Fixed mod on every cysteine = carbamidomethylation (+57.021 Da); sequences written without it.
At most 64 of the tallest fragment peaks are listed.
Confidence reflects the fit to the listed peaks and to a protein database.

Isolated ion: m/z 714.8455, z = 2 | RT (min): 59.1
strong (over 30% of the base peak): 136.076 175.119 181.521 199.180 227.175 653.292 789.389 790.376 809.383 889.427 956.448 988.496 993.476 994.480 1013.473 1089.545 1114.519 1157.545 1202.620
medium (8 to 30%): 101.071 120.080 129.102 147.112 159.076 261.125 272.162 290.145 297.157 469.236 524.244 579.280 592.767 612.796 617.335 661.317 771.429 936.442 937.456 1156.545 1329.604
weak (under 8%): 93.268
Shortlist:
#1 VSQTGFGVEFSDR - 99%
PTMs: none
Elemental formula: C62H93N17O22
Precursor mass error: +5.8 ppm
Share of listed intensity explained: 31%
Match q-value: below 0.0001
Neutral mass: 1427.676 Da
Order not shown by the fragments: S2-Q3, G7-V8, F10-S11
Marked peaks: 175.119: y1, 290.145: y2, 524.244: y4, 653.292: y5, 809.383: y7, 956.448: y8, 1013.473: y9, 1114.519: y10, 1329.604: y12, 612.796: y11-H2O(2+), 297.157: b3-H2O, 101.071: imm(Q), 120.080: imm(F)

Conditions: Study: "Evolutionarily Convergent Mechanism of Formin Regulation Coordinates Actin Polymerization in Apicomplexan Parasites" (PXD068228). The sample was sourced from Toxoplasma gondii ME49. Experimental condition: strain: ME49; extract: in-gel tryptic digest. Enzyme: trypsin. Instrument used: Orbitrap Eclipse.